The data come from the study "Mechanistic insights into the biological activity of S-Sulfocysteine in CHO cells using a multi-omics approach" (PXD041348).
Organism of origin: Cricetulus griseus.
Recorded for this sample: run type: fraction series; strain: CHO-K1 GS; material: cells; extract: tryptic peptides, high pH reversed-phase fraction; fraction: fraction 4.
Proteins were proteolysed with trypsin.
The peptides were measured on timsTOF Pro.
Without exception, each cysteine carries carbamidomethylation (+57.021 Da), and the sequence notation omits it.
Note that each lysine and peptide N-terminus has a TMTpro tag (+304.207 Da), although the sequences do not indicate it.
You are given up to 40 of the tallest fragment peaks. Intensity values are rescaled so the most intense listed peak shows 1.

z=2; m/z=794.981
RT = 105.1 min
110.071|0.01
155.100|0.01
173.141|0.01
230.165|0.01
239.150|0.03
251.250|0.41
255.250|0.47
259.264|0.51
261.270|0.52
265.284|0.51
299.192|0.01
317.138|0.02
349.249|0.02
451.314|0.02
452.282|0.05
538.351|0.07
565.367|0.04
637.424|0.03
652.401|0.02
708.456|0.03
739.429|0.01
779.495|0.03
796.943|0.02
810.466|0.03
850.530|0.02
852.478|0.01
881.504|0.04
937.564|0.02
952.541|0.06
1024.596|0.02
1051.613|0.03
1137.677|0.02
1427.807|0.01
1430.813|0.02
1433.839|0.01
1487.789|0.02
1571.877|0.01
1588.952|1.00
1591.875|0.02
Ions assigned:
452.282: b1
538.351: y2
565.367: b2
637.424: y3
652.401: b3
708.456: y4
739.429: b4
779.495: y5
810.466: b5
850.530: y6
881.504: b6
937.564: y7
952.541: b7
1024.596: y8
1051.613: b8
1137.677: y9
1588.952: parent
Candidate peptides:
1. FLSSAAAVSK [90%]
Modified residues: only the fixed ones | Formula: C60[13C]14H123N13[15N]4O20 | Monoisotopic mass: 1587.9481 Da | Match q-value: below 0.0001 | Order not shown by the fragments: S9-K10